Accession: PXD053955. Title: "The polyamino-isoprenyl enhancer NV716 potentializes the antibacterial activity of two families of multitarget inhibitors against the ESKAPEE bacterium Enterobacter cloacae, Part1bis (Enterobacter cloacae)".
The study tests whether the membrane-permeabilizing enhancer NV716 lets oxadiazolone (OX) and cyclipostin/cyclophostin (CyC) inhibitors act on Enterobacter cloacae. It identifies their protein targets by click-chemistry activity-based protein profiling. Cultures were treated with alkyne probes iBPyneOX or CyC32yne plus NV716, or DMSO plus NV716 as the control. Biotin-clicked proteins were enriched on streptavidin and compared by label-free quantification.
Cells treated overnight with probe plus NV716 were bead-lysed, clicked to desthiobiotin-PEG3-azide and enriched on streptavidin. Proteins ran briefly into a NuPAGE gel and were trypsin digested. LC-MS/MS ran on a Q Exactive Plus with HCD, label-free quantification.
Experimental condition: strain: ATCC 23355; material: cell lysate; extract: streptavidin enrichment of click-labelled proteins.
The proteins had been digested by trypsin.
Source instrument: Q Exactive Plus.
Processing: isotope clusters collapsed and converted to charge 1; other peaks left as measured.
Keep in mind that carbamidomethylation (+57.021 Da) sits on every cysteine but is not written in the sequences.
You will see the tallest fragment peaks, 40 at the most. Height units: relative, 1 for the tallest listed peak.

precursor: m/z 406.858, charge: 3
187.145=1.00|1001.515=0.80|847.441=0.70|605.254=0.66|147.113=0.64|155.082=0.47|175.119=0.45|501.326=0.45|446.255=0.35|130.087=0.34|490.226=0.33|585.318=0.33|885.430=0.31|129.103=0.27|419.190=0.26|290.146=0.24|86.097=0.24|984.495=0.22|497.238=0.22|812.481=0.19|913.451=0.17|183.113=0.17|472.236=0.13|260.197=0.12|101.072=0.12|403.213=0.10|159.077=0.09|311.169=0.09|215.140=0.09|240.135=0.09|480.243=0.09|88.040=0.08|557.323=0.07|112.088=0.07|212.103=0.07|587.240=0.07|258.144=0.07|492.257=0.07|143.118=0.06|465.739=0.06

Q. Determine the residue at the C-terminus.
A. Arginine [R].

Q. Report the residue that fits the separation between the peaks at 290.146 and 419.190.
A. They sit 129.044 apart, and that matches glutamate (E) (residue mass 129.043).

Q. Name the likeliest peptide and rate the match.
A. EKEGAVDAEDR
Confidence: secure, 99%
Not ruled out: none close

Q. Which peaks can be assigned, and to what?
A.
mz,ion
88.040,Imm-D
112.088,Imm-R-17
175.119,y(1)
240.135,b(2)-18
258.144,b(2)
290.146,y(2)
419.190,y(3)
490.226,y(4)
497.238,b(5)-18
587.240,y(5)-18
605.254,y(5)

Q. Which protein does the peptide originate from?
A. Trigger factor (tig, A0AB37VSJ5), residues 153 to 163; the same sequence is also encoded elsewhere (other genes: 1).

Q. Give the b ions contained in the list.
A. b2.